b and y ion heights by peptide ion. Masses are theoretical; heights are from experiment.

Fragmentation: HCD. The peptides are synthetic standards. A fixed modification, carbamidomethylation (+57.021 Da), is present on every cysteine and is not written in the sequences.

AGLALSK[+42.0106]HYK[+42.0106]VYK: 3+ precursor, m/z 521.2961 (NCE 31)
	1320.731 (1) "y10"
	1249.694 (3) "y9"
	1136.610 (15) "y8"
	1049.578 (7) "y7"
	879.472 (25) "y6"
	745.922 (33) "y12++"
	742.413 (17) "y5"
	717.411 (16) "y11++"
	660.869 (100) "y10++"
	625.351 (64) "y9++"
	579.350 (8) "y4"
	568.809 (45) "y8++"
	525.293 (11) "y7++"
	513.303 (1) "b6"
	440.240 (5) "y6++"
	409.245 (6) "y3"
	313.187 (5) "b4"
	310.176 (19) "y2"
	242.150 (22) "b3"
	147.113 (9) "y1"
	129.066 (7) "b2"

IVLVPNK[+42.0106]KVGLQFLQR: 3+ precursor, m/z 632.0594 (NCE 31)
	1469.859 (3) "y12"
	1372.806 (1) "y11"
	1258.763 (2) "y10"
	1088.657 (8) "y9"
	960.562 (15) "y8"
	891.043 (3) "y15++"
	861.494 (20) "y7"
	841.509 (12) "y14++"
	804.473 (2) "y6"
	784.967 (14) "y13++"
	735.433 (100) "y12++"
	691.389 (4) "y5"
	686.907 (7) "y11++"
	629.885 (6) "y10++"
	563.330 (4) "y4"
	544.832 (2) "y9++"
	425.312 (1) "b4"
	416.262 (2) "y3"
	326.244 (17) "b3"
	303.178 (1) "y2"
	213.160 (31) "b2"
	175.119 (2) "y1"

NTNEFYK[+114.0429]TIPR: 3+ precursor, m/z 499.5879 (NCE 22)
	1112.501 (2) "b8"
	1038.573 (4) "y7"
	1011.453 (1) "b7"
	891.505 (5) "y6"
	769.315 (11) "b6"
	728.441 (12) "y5"
	691.857 (43) "y10++"
	641.333 (54) "y9++"
	613.296 (1) "b9++"
	606.252 (8) "b5"
	584.311 (10) "y8++"
	556.754 (4) "b8++"
	519.790 (15) "y7++"
	506.230 (5) "b7++"
	486.303 (100) "y4"
	459.183 (8) "b4"
	446.256 (26) "y6++"
	385.256 (22) "y3"
	364.724 (44) "y5++"
	330.141 (1) "b3"
	272.172 (64) "y2"
	243.655 (2) "y4++"
	216.098 (22) "b2"
	175.119 (4) "y1"

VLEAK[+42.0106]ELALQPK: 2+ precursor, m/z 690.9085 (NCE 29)
	1281.741 (5) "y11"
	1168.657 (84) "y10"
	1137.651 (3) "b10"
	1039.615 (74) "y9"
	1009.593 (9) "b9"
	968.578 (53) "y8"
	896.509 (17) "b8"
	825.472 (9) "b7"
	798.472 (83) "y7"
	712.388 (11) "b6"
	669.429 (45) "y6"
	641.374 (13) "y11++"
	584.832 (8) "y10++"
	583.345 (12) "b5"
	556.345 (53) "y5"
	520.311 (12) "y9++"
	485.308 (26) "y4"
	484.792 (16) "y8++"
	413.239 (15) "b4"
	372.224 (26) "y3"
	342.202 (30) "b3"
	244.166 (100) "y2"
	213.160 (77) "b2"
	147.113 (5) "y1"

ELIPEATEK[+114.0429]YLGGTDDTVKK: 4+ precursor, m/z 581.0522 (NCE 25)
	934.965 (1) "y16++"
	920.468 (5) "y9"
	870.444 (3) "y15++"
	834.926 (1) "y14++"
	693.692 (9) "y18+++"
	655.997 (100) "y17+++"
	598.812 (2) "y11++"
	580.632 (3) "y15+++"
	556.953 (1) "y14+++"
	517.280 (4) "y10++"
	460.738 (6) "y9++"
	356.218 (1) "b3"
	243.134 (6) "b2"

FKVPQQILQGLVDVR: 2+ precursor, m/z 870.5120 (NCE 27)
	1466.837 (14) "b13"
	1464.853 (9) "y13"
	1365.785 (84) "y12"
	1351.810 (2) "b12"
	1268.732 (3) "y11"
	1252.741 (2) "b11"
	1140.674 (10) "y10"
	1082.636 (3) "b9"
	1012.615 (10) "y9"
	954.577 (3) "b8"
	899.531 (19) "y8"
	841.493 (5) "b7"
	796.978 (3) "y14++"
	786.447 (11) "y7"
	733.922 (7) "b13++"
	732.930 (29) "y13++"
	728.409 (3) "b6"
	683.396 (100) "y12++"
	658.388 (16) "y6"
	634.870 (2) "y11++"
	601.367 (2) "y5"
	600.350 (3) "b5"
	488.283 (5) "y4"
	472.292 (1) "b4"
	389.214 (8) "y3"
	375.239 (82) "b3"
	276.171 (59) "b2"
	274.187 (70) "y2"
	175.119 (6) "y1"

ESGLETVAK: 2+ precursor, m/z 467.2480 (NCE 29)
	804.446 (11) "y8"
	717.414 (39) "y7"
	660.393 (11) "y6"
	547.309 (100) "y5"
	418.266 (47) "y4"
	402.727 (4) "y8++"
	387.187 (1) "b4"
	359.211 (2) "y7++"
	330.700 (6) "y6++"
	317.218 (13) "y3"
	274.103 (2) "b3"
	218.150 (34) "y2"
	217.082 (5) "b2"
	147.113 (17) "y1"

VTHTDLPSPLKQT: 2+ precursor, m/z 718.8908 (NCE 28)
	1236.658 (8) "y11"
	1189.658 (35) "b11"
	1099.599 (27) "y10"
	1061.563 (47) "b10"
	998.552 (15) "y9"
	948.479 (1) "b9"
	883.525 (19) "y8"
	851.426 (31) "b8"
	770.441 (55) "y7"
	764.394 (5) "b7"
	673.388 (8) "y6"
	669.357 (33) "y12++"
	667.341 (97) "b6"
	659.362 (86) "b12++"
	618.833 (100) "y11++"
	595.332 (11) "b11++"
	586.356 (55) "y5"
	554.257 (48) "b5"
	550.303 (17) "y10++"
	531.285 (3) "b10++"
	489.303 (3) "y4"
	474.743 (6) "b9++"
	439.230 (26) "b4"
	426.217 (2) "b8++"
	376.219 (58) "y3"
	338.182 (46) "b3"
	248.124 (60) "y2"
	201.123 (9) "b2"
	120.066 (3) "y1"

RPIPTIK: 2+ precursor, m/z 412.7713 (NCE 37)
	678.430 (8) "b6"
	668.434 (2) "y6"
	565.346 (99) "b5"
	464.298 (3) "b4"
	458.297 (14) "y4"
	367.245 (100) "b3"
	361.245 (4) "y3"
	283.176 (2) "b5++"
	260.197 (12) "y2"
	254.161 (20) "b2"
	232.653 (3) "b4++"
	147.113 (64) "y1"